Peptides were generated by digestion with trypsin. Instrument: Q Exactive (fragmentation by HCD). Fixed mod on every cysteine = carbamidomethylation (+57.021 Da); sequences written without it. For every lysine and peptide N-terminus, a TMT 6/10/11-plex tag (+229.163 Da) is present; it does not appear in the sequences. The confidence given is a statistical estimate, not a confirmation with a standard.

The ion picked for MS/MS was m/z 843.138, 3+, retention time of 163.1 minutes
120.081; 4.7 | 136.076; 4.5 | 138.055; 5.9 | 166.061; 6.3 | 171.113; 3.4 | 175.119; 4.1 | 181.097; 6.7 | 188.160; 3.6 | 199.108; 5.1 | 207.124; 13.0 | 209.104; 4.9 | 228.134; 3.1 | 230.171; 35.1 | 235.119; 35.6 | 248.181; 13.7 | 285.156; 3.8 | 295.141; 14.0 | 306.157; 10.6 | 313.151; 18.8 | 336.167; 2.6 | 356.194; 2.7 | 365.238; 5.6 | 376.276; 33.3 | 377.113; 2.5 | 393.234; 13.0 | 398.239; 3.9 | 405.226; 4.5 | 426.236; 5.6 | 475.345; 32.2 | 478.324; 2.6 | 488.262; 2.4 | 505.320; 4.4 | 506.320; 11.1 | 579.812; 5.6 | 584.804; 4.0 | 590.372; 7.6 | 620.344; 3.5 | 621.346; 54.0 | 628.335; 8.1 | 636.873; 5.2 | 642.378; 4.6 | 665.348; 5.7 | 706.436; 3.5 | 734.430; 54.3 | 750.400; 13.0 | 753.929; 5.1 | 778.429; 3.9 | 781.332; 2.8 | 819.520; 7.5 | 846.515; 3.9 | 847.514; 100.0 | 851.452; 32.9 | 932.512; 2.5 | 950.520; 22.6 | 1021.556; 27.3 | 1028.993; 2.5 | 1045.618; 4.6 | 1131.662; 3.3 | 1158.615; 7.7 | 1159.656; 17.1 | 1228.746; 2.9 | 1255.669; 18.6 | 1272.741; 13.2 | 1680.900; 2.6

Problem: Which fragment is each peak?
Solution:
  376.276 y1
  475.345 y2
  590.372 y3
  750.400 y4
  851.452 y5
  950.520 y6
  1021.556 y7
  1158.615 y8
  579.812 y8(2+)
  1255.669 y9
  628.335 y9(2+)
  1680.900 y13
  393.234 b1
  506.320 b2
  621.346 b3
  734.430 b4
  847.514 b5
  1045.618 b7
  1159.656 b8
  1272.741 b9
  753.929 b11(2+)
  932.512 y6-18
  365.238 a1
  478.324 a2
  706.436 a4
  819.520 a5
  1131.662 a8
  171.113 internal AV
  181.097 internal PT-18
  199.108 internal PT
  207.124 internal PH-28
  209.104 internal HA
  228.134 internal NL
  235.119 internal PH
  295.141 internal PTN-18
  306.157 internal PHA
  313.151 internal PTN
  377.113 internal TCD
  405.226 internal PHAV
  426.236 internal LPTN
  136.076 Imm-Y
  230.171 tag ion

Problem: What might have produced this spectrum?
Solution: YIDLLPTNLPHAVTCDVK - confident

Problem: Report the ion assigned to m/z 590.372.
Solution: That's y3 at m/z 590.372, in other words the last 3 residues (DVK), charge 1+.

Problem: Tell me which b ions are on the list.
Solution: b1, b2, b3, b4, b5, b7, b8, b9 and b11.

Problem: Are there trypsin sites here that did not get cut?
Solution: There are none.